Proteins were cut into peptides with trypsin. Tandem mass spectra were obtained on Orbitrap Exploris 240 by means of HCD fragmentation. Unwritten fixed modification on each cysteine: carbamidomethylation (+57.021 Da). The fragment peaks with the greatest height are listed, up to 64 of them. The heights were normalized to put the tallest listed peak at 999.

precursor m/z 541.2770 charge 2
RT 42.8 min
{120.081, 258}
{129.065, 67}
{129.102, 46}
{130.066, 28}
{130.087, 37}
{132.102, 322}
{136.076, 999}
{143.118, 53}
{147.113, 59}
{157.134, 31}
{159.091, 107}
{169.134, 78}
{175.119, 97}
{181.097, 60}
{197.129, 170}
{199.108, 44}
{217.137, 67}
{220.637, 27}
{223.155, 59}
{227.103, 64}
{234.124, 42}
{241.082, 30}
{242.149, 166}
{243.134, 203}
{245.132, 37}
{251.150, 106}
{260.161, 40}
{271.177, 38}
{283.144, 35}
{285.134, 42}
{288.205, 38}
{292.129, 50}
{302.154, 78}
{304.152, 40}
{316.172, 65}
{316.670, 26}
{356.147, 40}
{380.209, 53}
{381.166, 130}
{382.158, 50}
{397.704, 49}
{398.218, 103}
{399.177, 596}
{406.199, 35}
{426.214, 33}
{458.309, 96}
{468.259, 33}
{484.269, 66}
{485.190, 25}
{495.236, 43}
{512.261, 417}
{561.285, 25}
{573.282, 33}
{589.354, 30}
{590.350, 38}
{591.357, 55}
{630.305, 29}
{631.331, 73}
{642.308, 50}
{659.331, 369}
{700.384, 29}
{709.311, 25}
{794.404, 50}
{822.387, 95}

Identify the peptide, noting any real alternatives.
NFHIFYQL
Posterior probability: 90%
Next best: NFHIFYQI (confidence 5%)
The I/L forms fit the peaks equally well.

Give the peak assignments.
120.081	immonium F
132.102	y1
136.076	immonium Y
223.155	int. HI-28
234.124	a2
242.149	y2-18
243.134	y2-17
251.150	int. HI
260.161	y2
285.134	int. FH
292.129	int. YQ
381.166	b3-18
398.218	int. FHI
399.177	b3
406.199	y3-17
484.269	a4
495.236	b4-17
512.261	b4
561.285	int. HIFY
631.331	a5
642.308	b5-17
659.331	b5
794.404	a6
822.387	b6

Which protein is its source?
Unconventional myosin-Ia (MYO1A, Q9UBC5), residues 197 to 204; the same sequence is also encoded elsewhere (other genes: 3).

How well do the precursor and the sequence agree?
That is an error of +0.2 ppm, since the calculated m/z is 541.2769.

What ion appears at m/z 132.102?
Assignment for m/z 132.102: y1, i.e. the last residue (L), charge 1+.

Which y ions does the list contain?
y1 and y2.